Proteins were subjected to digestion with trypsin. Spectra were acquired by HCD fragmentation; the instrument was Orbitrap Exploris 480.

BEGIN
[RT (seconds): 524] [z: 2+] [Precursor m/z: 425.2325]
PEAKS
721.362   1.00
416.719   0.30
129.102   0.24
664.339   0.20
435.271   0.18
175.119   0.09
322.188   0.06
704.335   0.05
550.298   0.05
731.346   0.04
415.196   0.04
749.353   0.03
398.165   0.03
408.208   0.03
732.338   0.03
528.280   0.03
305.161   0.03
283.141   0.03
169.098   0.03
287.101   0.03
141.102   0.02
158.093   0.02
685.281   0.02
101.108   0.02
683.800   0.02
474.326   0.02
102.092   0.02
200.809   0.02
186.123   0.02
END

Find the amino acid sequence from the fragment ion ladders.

The precursor is at m/z 425.2325, its charge is 2+, and its neutral mass is 848.450 Da.

y series, C-terminal end first, starting from the mass of water plus a proton (19.018):
y1 175.119: +156.101 = R
y2 322.188: +147.069 = F
y3 435.271: +113.083 = L/I
y4 550.298: +115.027 = D
y5 664.339: +114.041 = N
y6 721.362: +57.023 = G
From the last y ion up to MH+: 128.10 = K

The b series is read from the N-terminus and starts from a proton (1.007):
b2 186.123: +185.116 = a mass that would fit G + K
b4 415.196: +229.073 = a mass that would fit D + N
b5 528.280: +113.084 = L/I
Step from the final b ion to the whole peptide (MH+ - H2O): 303.17 = a mass that would fit F + R

Peptide: KGNDIFR | calculated mass: 848.450 Da. The ladders do not distinguish L from I.

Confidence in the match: secure, 99%
Ions assigned:
m/z 101.108: a1
m/z 158.093: y1-NH3
m/z 169.098: b2-NH3
m/z 175.119: y1
m/z 186.123: b2
m/z 283.141: b3-NH3
m/z 305.161: y2-NH3
m/z 322.188: y2
m/z 398.165: b4-NH3
m/z 415.196: b4
m/z 416.719: precursor-NH3 2+
m/z 435.271: y3
m/z 528.280: b5
m/z 550.298: y4
m/z 664.339: y5
m/z 704.335: y6-NH3
m/z 721.362: y6